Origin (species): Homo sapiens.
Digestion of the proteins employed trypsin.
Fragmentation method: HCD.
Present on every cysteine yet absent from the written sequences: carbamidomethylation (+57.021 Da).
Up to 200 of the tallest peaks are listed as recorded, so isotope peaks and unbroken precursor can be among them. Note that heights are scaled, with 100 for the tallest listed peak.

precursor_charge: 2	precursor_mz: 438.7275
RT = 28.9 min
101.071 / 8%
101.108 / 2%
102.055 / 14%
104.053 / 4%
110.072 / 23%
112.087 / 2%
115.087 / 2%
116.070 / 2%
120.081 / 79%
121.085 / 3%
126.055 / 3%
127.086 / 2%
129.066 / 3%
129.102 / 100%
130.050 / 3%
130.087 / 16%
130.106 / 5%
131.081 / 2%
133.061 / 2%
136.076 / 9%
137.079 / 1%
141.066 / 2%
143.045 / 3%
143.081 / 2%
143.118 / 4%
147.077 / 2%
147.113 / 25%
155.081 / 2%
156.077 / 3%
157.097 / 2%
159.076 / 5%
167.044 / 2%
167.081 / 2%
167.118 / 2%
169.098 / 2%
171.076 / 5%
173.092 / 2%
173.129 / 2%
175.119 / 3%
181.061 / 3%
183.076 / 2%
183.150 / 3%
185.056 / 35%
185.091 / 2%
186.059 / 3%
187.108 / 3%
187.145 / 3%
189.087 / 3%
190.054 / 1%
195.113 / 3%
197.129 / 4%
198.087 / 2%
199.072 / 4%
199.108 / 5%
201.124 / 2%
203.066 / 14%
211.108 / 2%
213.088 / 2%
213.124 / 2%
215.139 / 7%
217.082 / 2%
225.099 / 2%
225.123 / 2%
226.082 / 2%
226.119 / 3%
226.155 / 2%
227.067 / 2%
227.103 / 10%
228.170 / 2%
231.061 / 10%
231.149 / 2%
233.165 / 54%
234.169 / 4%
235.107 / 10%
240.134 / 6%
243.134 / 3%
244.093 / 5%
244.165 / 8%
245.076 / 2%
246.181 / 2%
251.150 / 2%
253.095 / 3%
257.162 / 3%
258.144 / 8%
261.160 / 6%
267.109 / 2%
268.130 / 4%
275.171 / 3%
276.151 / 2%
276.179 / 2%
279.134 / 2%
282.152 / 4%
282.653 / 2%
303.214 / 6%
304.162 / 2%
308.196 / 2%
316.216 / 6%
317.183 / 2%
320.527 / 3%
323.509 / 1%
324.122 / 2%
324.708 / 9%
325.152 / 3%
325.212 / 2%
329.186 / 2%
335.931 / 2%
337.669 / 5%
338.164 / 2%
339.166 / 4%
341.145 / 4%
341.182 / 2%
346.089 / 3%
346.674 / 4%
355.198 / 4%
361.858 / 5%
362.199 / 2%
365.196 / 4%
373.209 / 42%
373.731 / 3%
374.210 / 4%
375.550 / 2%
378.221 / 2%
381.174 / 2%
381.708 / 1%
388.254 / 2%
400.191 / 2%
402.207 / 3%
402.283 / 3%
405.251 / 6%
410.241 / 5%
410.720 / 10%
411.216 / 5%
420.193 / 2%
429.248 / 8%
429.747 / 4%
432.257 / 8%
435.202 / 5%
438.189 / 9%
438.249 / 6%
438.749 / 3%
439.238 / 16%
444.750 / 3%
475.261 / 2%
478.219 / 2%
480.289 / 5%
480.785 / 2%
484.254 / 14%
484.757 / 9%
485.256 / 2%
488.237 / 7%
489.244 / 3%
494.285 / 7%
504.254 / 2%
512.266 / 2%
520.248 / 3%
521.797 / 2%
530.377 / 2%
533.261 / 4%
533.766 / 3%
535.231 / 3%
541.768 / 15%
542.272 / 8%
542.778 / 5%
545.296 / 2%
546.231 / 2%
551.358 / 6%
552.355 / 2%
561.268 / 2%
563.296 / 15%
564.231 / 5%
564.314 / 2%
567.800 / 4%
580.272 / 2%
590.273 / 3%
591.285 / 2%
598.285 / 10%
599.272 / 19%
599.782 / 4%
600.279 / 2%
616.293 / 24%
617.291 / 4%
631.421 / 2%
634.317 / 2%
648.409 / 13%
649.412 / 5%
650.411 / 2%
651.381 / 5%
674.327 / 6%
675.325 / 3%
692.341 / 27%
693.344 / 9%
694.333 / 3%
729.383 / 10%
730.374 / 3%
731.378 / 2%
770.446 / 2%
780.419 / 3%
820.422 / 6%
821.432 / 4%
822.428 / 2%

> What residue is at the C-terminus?
K, lysine.

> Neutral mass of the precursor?
Evaluating 2 × (m/z − 1.00728) gives 875.440 Da.

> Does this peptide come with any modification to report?
The answer is no.

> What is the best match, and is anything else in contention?
  FIQDPEK - 99%

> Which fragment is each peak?
147.11: y1+, 276.15: y2+, 373.21: y3+, 488.24: y4+, 616.29: y5+, 729.38: y6+, 365.20: y6++, 261.16: b2+, 504.25: b4+, 129.10: y1-H2O+, 130.09: y1-NH3+, 258.14: y2-H2O+, 355.20: y3-H2O+, 598.29: y5-H2O+, 599.27: y5-NH3+, 233.17: a2+, 341.15: int(QDP), 101.07: imm(Q), 101.11: imm(K), 102.06: imm(E), 120.08: imm(F), 121.09: imm(F) iso1, 130.11: y1-H2O+ iso1, 234.17: a2+ iso1, 374.21: y3+ iso1, 489.24: y4+ iso1, 600.28: y5-NH3+ iso1, 617.29: y5+ iso1

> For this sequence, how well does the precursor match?
Error in ppm: +1.8 (calculated m/z 438.7267).